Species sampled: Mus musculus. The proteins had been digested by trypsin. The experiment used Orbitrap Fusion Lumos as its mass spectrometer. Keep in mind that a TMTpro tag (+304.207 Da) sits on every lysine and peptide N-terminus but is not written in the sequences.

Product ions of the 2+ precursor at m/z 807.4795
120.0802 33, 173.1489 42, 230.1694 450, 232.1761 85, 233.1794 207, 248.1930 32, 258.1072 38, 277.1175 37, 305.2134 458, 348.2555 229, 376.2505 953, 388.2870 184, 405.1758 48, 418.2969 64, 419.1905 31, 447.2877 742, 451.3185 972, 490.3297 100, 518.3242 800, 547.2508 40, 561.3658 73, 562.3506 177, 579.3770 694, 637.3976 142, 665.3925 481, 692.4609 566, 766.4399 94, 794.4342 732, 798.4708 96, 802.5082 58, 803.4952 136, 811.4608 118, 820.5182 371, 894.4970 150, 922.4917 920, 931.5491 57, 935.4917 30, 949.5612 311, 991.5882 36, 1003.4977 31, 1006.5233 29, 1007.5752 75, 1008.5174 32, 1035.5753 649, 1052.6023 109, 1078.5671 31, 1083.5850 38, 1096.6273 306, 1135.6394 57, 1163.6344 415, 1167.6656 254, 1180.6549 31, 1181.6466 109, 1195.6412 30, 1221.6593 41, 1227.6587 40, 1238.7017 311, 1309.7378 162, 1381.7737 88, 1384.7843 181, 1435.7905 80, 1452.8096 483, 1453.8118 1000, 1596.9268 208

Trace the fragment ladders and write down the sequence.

The precursor at m/z 807.4795, charge 2+, has a neutral mass of 1612.944 Da.

y ions read from the C-terminal end; the starting point is water plus a proton (19.018):
y1 451.3185: +432.3007 = K(+304.21)
y2 579.3770: +128.0585 = Q
y3 692.4609: +113.0839 = L/I
y4 820.5182: +128.0573 = Q
y5 949.5612: +129.0430 = E
y6 1096.6273: +147.0661 = F
y7 1167.6656: +71.0383 = A
y8 1238.7017: +71.0361 = A
From the final y ion to the whole peptide (MH+): 375.25 = A with the terminal +304.21

b series, N-terminal end first, starting from the mass of a proton (1.007):
b1 376.2505: +375.2432 = A with the terminal +304.21
b2 447.2877: +71.0372 = A
b3 518.3242: +71.0365 = A
b4 665.3925: +147.0683 = F
b5 794.4342: +129.0417 = E
b6 922.4917: +128.0575 = Q
b7 1035.5753: +113.0836 = L/I
b8 1163.6344: +128.0591 = Q
Gap between the last b ion and the whole peptide (MH+, less water): 432.31 = K(+304.21)

Record: peptide AAAFEQLQK, matched; mass 1612.943 Da, calculated. The steps do not tell L from I, so the letters chosen there are not shown by the ladders.

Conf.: very high, 99%
Fragment annotation:
| m/z | ion |
|---|---|
| 120.0802 | Imm-F |
| 258.1072 | int(EQ) |
| 277.1175 | int(FE) |
| 305.2134 | intact tag |
| 348.2555 | a1 |
| 376.2505 | b1 |
| 405.1758 | int(FEQ) |
| 419.1905 | int(AAFE) |
| 447.2877 | b2 |
| 451.3185 | y1 |
| 490.3297 | a3 |
| 518.3242 | b3 |
| 561.3658 | y2-H2O |
| 562.3506 | y2-NH3 |
| 579.3770 | y2 |
| 637.3976 | a4 |
| 665.3925 | b4 |
| 692.4609 | y3 |
| 766.4399 | a5 |
| 794.4342 | b5 |
| 798.4708 | precursor-H2O²⁺ |
| 802.5082 | y4-H2O |
| 803.4952 | y4-NH3 |
| 820.5182 | y4 |
| 894.4970 | a6 |
| 922.4917 | b6 |
| 931.5491 | y5-H2O |
| 949.5612 | y5 |
| 1007.5752 | a7 |
| 1035.5753 | b7 |
| 1096.6273 | y6 |
| 1135.6394 | a8 |
| 1163.6344 | b8 |
| 1167.6656 | y7 |
| 1238.7017 | y8 |